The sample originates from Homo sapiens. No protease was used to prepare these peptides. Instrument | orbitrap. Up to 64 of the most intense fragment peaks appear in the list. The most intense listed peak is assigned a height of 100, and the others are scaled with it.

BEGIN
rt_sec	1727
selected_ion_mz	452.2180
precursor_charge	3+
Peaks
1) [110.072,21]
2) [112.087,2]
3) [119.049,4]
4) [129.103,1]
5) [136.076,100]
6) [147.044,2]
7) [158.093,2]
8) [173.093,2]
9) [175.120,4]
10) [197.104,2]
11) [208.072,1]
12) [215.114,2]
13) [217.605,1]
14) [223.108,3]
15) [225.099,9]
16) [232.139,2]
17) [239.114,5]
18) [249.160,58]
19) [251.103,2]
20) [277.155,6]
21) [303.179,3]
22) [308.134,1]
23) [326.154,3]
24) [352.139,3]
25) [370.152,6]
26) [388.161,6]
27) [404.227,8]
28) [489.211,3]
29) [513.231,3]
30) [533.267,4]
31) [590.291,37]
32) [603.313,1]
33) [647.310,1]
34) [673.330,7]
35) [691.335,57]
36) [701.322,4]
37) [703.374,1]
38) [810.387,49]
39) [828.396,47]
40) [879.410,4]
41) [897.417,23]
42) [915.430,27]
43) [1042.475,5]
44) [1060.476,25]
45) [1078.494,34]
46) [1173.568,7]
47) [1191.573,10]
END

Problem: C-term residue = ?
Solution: Arginine, symbol R.

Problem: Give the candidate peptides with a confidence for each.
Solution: YIYSHTGETAGR
Est. probability: 99%

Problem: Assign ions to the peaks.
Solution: Imm-Y 136.076 | a2 249.160 | y7 691.335 | y8-H2O 810.387 | y8 828.396 | y6 590.291 | y10 1078.494 | y9 915.430 | y10-H2O 1060.476 | y9-H2O 897.417 | Imm-H 110.072 | y11 1191.573 | int SH 225.099 | y4 404.227 | y11-H2O 1173.568 | y7-H2O 673.330 | int YSH 388.161 | b2 277.155 | int YSH-H2O 370.152 | int HT 239.114 | y1 175.120 | y5 533.267 | y3 303.179 | int YSHT 489.211 | int YS-CO 223.108 | int SH-CO 197.104 | y1-NH3 158.093 | y2 232.139 | int YS 251.103 | y2-NH3 215.114 | Imm-R-NH3 112.087 | int TA 173.093

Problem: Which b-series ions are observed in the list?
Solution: b2.

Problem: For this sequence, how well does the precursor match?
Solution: The theoretical m/z is 452.2177, which gives an error of +0.6 ppm.

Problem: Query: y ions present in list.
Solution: y1, y2, y3, y4, y5, y6, y7, y8, y9, y10 and y11.

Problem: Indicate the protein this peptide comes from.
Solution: Transforming growth factor beta receptor type 3 (TGFBR3, Q03167), residues 807 to 818.